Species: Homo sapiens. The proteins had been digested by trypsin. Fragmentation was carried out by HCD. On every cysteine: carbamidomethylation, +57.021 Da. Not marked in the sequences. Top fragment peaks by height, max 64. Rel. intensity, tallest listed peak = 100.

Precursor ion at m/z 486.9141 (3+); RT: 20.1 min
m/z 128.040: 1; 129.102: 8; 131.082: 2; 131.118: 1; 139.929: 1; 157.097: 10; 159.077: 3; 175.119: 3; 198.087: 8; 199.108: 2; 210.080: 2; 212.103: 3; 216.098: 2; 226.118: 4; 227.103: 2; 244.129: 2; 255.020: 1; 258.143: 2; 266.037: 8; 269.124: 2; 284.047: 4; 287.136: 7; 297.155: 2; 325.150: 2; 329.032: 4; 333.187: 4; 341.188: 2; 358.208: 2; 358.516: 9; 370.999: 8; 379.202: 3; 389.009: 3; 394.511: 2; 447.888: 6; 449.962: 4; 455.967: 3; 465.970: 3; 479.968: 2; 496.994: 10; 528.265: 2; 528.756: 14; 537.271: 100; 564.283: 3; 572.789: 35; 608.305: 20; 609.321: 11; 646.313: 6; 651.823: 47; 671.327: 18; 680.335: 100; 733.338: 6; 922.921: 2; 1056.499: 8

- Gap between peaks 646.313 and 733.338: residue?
  Taking the difference yields 87.025, in agreement with serine (S), residue mass 87.032.

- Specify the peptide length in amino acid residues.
  15 residues in total.

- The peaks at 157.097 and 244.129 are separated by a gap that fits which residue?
  They sit 87.032 apart, and that matches serine (S) (residue mass 87.032).

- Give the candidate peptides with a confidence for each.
  VGSAAPSRSPSETGR
Match probability: 99%
Alternative assignments: none close

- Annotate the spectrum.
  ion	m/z
y1	175.119
y3	333.187
y6	646.313
y7	733.338
y10^2+	537.271
y11^2+	572.789
y12^2+	608.305
y13^2+	651.823
y14^2+	680.335
b2	157.097
b3	244.129
y10-NH3	1056.499
y10-H2O^2+	528.265
y10-NH3^2+	528.756
y11-NH3^2+	564.283
y14-H2O^2+	671.327
b3-H2O	226.118
b4-H2O	297.155
a2	129.102
int SA-CO	131.082
int SA	159.077
int GSA-H2O	198.087
int GSA	216.098
int GSAA	287.136

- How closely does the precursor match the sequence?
  m/z (calc) = 486.9147; error = -1.2 ppm.

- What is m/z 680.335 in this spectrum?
  That peak, m/z 680.335, is y14^2+: the last 14 residues (GSAAPSRSPSETGR), charge 2+.

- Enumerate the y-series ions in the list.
  y1, y3, y6, y7, y10, y11, y12, y13 and y14.